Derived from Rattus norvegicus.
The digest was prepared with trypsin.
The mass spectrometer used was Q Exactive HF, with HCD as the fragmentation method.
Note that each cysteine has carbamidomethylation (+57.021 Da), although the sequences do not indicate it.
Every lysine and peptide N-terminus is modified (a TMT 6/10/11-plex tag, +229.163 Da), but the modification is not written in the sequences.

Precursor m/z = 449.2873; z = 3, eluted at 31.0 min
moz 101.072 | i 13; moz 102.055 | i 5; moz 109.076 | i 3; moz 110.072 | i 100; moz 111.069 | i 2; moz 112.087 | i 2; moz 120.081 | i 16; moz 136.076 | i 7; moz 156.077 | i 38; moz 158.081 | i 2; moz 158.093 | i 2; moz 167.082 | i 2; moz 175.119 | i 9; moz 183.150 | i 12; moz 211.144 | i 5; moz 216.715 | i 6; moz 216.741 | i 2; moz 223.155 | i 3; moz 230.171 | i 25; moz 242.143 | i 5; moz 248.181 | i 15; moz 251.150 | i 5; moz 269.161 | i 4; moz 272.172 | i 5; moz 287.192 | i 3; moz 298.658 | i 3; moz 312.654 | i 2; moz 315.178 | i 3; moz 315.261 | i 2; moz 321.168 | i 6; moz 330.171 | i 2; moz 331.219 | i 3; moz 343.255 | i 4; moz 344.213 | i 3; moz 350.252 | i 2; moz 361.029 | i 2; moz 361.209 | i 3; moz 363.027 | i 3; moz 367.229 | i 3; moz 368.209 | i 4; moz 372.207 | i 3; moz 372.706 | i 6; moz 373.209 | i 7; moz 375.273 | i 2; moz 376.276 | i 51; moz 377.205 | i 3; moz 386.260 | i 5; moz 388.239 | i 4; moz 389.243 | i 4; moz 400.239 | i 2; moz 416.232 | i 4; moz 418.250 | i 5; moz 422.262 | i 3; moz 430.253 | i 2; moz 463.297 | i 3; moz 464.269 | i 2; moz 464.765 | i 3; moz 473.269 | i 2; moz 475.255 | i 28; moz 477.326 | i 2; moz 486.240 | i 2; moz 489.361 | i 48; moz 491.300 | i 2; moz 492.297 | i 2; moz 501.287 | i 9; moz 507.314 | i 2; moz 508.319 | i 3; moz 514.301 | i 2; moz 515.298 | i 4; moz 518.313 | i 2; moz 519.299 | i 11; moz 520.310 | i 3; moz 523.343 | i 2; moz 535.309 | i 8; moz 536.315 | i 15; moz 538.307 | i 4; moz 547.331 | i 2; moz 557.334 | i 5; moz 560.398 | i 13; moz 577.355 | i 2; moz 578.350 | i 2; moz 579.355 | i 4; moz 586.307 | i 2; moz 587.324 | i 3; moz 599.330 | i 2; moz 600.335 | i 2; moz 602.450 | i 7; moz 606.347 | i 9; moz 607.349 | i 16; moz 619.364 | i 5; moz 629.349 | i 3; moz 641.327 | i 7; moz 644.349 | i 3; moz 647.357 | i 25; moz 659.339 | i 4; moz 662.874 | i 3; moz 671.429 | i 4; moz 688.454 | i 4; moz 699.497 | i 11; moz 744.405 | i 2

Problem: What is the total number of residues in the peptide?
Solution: Number of residues: 8.

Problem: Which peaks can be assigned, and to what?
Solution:
* 376.276 = y1 +K
* 489.361 = y2 +L
* 602.450 = y3 +L
* 699.497 = y4 +P
* 350.252 = y4++
* 508.319 = y7++ +STQ
* 331.219 = b1 +T
* 418.250 = b2 +S
* 519.299 = b3 +T
* 647.357 = b4 +Q
* 744.405 = b5 +P
* 400.239 = b2-H2O
* 501.287 = b3-H2O
* 629.349 = b4-H2O
* 491.300 = a3
* 619.364 = a4
* 101.072 = Q immonium
* 230.171 = tag ion

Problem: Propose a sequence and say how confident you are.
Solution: TSTQPLLK (very strong, 99%)

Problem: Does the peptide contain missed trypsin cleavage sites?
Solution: Missed cleavages: none.

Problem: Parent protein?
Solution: Solute carrier family 12 member 2 (Slc12a2, E9PTX9), residues 975 to 982 (shared; other genes: 2).

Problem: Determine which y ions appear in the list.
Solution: y1, y2, y3, y4 and y7.

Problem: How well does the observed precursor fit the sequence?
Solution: The calculated m/z comes out at 449.2867, for an error of +1.4 ppm.